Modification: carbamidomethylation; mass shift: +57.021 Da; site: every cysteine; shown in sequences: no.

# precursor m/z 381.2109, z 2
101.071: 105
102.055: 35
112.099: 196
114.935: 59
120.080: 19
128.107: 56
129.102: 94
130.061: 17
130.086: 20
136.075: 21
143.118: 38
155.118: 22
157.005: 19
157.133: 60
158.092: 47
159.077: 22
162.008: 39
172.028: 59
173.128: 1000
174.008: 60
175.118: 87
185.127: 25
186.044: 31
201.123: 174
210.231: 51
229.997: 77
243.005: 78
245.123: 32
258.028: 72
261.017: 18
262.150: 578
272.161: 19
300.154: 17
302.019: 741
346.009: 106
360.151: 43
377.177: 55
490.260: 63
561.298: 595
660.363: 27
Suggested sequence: TVAIDSR
Conf.: confident
PTMs: none; Formula: C31H56N10O12; Precursor mass error: -0.9 ppm; Matched intensity: 58%; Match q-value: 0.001; Order taken from the database: none
Ion assignments: {"157.133": "internal AI-CO", "158.092": "y1-NH3", "173.128": "a2", "175.118": "y1", "185.127": "internal AI", "201.123": "b2", "245.123": "y2-NH3", "262.150": "y2", "272.161": "b3", "300.154": "internal AID", "360.151": "y3-NH3", "377.177": "y3", "490.260": "y4", "561.298": "y5", "660.363": "y6"}

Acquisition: The peptides come from proteins digested with trypsin. Instrument of acquisition: Q Exactive HF-X.